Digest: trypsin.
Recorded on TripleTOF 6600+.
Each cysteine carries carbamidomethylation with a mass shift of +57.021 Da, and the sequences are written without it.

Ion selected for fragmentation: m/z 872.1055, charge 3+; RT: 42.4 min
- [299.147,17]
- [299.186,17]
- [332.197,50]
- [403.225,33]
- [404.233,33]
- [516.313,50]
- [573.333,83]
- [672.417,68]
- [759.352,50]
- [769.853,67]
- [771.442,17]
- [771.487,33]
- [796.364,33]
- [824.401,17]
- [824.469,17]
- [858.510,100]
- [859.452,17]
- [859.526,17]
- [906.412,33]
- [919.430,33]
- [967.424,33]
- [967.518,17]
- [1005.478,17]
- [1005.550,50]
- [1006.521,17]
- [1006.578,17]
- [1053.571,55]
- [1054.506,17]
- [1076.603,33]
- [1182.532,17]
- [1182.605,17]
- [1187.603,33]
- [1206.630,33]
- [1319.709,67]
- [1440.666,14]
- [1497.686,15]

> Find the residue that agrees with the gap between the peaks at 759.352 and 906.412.
Observed difference: 147.060. Matching residue: phenylalanine (F). Residue mass: 147.068.

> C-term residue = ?
That is lysine (K).

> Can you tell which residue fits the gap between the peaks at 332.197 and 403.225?
A difference of 71.028 is observed; it matches alanine (A), residue mass 71.037.

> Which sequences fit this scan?
  LSQSDIDFFELNEAFSVVGIANAK 99%

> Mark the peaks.
y3 = 332.20, y4 = 403.23, y5 = 516.31, y6 = 573.33, y7 = 672.42, b7 = 759.35, y8 = 771.49, y9 = 858.51, b8 = 906.41, y11 = 1076.60, b10 = 1182.53, y13 = 1319.71

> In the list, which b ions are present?
b7, b8 and b10.

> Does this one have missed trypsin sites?
No site was missed.

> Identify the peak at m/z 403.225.
m/z 403.225, ion y4, the last 4 residues (ANAK), charge 1+.

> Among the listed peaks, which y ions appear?
y3, y4, y5, y6, y7, y8, y9, y11 and y13.